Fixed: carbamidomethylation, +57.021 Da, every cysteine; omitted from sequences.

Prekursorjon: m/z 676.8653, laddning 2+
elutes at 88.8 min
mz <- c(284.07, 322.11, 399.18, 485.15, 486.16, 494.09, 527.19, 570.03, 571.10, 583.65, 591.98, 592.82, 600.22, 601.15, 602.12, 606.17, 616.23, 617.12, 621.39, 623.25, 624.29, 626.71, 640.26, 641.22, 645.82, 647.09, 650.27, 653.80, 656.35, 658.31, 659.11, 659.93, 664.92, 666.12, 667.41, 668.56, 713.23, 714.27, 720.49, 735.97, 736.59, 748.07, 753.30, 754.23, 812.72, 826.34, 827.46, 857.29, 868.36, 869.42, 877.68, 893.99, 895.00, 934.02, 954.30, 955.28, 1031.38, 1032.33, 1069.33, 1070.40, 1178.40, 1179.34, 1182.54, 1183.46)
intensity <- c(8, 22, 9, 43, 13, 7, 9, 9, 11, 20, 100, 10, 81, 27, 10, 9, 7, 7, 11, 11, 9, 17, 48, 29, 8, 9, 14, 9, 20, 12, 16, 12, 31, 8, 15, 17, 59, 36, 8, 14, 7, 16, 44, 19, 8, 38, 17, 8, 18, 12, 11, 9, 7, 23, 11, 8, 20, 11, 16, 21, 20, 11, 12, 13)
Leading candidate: AVLDQLLDYFR - 0.99
Mods: none | Chemical formula: C63H97N15O18 | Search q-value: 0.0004 | Measured neutral mass: 1351.716 Da | Residues whose order the peaks leave open: A1-V2
Identified fragments: 284.07 (b3+), 322.11 (y2+), 399.18 (b4+), 485.15 (y3+), 486.16 (y3+ iso1), 527.19 (b5+), 591.98 (y9++), 600.22 (y4+), 601.15 (y4+ iso1), 623.25 (b6-NH3+), 640.26 (b6+), 713.23 (y5+), 714.27 (y5+ iso1), 753.30 (b7+), 754.23 (b7+ iso1), 826.34 (y6+), 827.46 (y6+ iso1), 868.36 (b8+), 869.42 (b8+ iso1), 954.30 (y7+), 955.28 (y7+ iso1), 1031.38 (b9+), 1032.33 (b9+ iso1), 1069.33 (y8+), 1178.40 (b10+), 1179.34 (b10+ iso1), 1182.54 (y9+)

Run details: Proteolytic enzyme: trypsin. Fragmentation | CID. Low-resolution MS/MS; allow 0.5 m/z on fragment masses.